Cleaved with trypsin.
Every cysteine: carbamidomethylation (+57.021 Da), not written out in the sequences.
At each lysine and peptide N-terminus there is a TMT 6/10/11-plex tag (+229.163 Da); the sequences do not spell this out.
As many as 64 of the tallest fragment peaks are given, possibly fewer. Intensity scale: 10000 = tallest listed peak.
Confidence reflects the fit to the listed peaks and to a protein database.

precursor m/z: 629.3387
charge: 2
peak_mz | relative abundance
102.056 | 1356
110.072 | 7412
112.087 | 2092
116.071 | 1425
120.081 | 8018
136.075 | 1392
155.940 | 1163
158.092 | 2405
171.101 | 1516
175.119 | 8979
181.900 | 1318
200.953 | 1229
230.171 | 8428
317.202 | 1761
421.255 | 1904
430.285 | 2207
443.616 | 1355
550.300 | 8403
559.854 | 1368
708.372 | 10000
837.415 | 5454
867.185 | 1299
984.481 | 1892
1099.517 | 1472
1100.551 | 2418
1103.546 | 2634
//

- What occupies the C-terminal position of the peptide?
  R, that is, arginine.

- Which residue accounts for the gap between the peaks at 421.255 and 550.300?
  The residue matching the gap of 129.045 is glutamate (E), residue mass 129.043.

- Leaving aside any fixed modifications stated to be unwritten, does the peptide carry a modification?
  No modification to report.

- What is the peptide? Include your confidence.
  SIYDEFVR - 99%

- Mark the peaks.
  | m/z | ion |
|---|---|
| 175.12 | y1 +R |
| 421.26 | y3 +FV |
| 550.30 | y4 +E |
| 317.20 | b1 +S |
| 430.29 | b2 +I |
| 708.37 | b4 +YD |
| 837.42 | b5 +E |
| 984.48 | b6 +F |
| 158.09 | y1-NH3 |
| 102.06 | immonium E |
| 112.09 | immonium R-NH3 |
| 120.08 | immonium F |
| 136.08 | immonium Y |
| 230.17 | intact tag |

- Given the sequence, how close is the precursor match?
  A theoretical m/z of 629.3375 puts the error at +2.0 ppm.